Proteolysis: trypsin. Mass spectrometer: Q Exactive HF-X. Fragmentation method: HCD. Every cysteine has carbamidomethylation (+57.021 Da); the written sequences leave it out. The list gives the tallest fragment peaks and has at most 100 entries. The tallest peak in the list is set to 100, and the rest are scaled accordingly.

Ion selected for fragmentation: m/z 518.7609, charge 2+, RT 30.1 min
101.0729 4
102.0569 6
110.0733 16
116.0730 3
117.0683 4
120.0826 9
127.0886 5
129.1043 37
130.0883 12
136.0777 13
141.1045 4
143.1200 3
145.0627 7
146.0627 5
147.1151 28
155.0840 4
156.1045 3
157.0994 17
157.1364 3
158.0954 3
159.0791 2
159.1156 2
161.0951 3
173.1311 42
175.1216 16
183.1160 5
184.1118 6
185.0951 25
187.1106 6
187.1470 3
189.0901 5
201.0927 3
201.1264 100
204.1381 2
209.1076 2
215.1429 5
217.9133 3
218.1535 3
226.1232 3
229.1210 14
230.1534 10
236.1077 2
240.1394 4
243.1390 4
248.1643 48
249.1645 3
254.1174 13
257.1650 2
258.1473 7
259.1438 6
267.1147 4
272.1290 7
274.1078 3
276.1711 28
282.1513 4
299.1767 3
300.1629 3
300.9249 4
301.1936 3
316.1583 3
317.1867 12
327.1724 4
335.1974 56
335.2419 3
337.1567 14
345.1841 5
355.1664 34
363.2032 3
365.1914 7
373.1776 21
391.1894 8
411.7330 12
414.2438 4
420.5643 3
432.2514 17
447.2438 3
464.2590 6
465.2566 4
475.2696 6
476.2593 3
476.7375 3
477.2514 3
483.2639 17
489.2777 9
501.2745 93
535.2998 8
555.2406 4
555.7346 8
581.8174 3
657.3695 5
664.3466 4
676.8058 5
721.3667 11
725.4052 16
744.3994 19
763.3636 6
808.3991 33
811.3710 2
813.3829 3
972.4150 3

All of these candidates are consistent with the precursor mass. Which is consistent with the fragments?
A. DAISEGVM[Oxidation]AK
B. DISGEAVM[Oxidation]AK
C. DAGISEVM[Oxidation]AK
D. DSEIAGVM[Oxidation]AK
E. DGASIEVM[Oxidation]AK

DISGEAVM[Oxidation]AK, choice B.

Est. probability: 0.99
Ions assigned:
* 102.06 = immonium E
* 129.10 = y1-H2O
* 130.09 = y1-NH3
* 147.12 = y1
* 201.13 = a2
* 218.15 = y2
* 229.12 = b2
* 240.14 = internal-ISG-H2O
* 258.15 = internal-ISG
* 274.11 = internal-SGE
* 282.15 = internal-EAV-H2O
* 300.16 = internal-EAV
* 301.19 = y3-CH4SO
* 316.16 = b3
* 345.18 = a4
* 355.17 = b4-H2O
* 365.19 = y3
* 373.18 = b4
* 464.26 = y4
* 535.30 = y5
* 657.37 = y7-CH4SO
* 664.35 = y6
* 721.37 = y7
* 744.40 = y8-CH4SO
* 808.40 = y8